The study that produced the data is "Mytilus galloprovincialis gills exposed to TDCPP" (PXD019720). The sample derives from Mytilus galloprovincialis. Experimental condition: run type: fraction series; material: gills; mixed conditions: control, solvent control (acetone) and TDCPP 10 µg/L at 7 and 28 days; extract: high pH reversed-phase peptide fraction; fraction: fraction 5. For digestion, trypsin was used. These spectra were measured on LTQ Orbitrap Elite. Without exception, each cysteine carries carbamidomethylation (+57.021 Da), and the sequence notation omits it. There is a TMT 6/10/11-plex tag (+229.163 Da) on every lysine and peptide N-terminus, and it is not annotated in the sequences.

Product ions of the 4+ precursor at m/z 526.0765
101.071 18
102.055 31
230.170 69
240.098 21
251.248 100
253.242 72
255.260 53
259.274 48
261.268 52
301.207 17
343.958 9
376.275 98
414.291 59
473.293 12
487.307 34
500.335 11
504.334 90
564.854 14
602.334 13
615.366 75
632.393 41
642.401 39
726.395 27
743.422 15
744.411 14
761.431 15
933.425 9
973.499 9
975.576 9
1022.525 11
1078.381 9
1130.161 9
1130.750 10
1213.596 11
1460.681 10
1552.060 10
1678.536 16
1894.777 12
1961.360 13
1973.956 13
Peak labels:
- y1, 376.275
- y2, 504.334
- y3-NH3, 615.366
- intact tag, 230.170
- b2, 414.291
- y3, 632.393
- b4, 642.401
- internal KE, 487.307
- imm E, 102.055
- imm Q, 101.071
- b1, 301.207
- y4, 761.431
- y4-H2O, 743.422
- y4-NH3, 744.411
- b6(2+), 564.854
- internal DKE, 602.334
- internal DK, 473.293
- b5(2+), 500.335
Top candidate: ALLDKEVLEQQK
Confidence in the match: 99%
Molecular formula: C86[13C]12H168N19[15N]3O27 | Monoisotopic mass: 2100.2763 Da | Explained intensity: 55% | Bonds covered: 9 of 11 | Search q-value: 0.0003 | From protein: Rootletin (MGAL_10B030738, A0A8B6DTX0) | Taxon: Mytilus galloprovincialis | Order taken from the database: L3-D4, V7-L8